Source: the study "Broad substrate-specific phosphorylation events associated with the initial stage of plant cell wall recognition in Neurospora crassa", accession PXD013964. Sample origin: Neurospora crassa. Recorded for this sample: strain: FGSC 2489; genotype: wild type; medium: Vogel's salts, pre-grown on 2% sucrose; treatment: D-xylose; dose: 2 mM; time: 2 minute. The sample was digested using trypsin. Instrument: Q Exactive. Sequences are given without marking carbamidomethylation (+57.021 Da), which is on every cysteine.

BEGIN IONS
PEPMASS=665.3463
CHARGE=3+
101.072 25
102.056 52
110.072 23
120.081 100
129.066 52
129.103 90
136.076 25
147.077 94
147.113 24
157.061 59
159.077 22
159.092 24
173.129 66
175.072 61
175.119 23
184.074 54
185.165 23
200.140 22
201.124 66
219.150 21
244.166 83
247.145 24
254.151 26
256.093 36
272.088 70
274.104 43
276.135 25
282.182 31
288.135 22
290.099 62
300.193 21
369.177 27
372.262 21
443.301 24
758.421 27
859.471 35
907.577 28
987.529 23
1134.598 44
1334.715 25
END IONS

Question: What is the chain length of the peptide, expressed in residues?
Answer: The peptide is 18 residues long.

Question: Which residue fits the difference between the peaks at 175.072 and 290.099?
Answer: A difference of 115.027 is observed; it matches aspartate (D), residue mass 115.027.

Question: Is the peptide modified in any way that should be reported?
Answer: No, none.

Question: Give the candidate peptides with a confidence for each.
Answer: SSDASLVSIFQTWEAKPK
Confidence in the match: 0.99
Next best: none close

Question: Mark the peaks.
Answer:
101.072: imm(Q)
102.056: imm(E)
120.081: imm(F)
129.103: y1-H2O
147.077: a2
147.113: y1
157.061: b2-H2O
159.077: int(AS)
159.092: imm(W)
173.129: int(SL-CO)
175.072: b2
200.140: int(AK)
201.124: int(SL)
244.166: y2
256.093: int(SDA-H2O)
272.088: b3-H2O
274.104: int(SDA)
276.135: int(FQ)
282.182: int(SLV-H2O)
288.135: int(TW)
290.099: b3
300.193: int(SLV)
372.262: y3
443.301: y4
758.421: y6
859.471: y7
987.529: y8
1134.598: y9
1334.715: y11

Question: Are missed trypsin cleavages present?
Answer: None present.

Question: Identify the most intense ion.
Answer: The signal at m/z 120.081 is annotated imm(F): the immonium ion of phenylalanine.

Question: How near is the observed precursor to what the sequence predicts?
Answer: The calculated m/z is 665.3458, so the error is +0.7 ppm.

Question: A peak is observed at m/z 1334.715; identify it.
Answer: The signal at m/z 1334.715 corresponds to y11, namely the last 11 residues (SIFQTWEAKPK), charge 1+.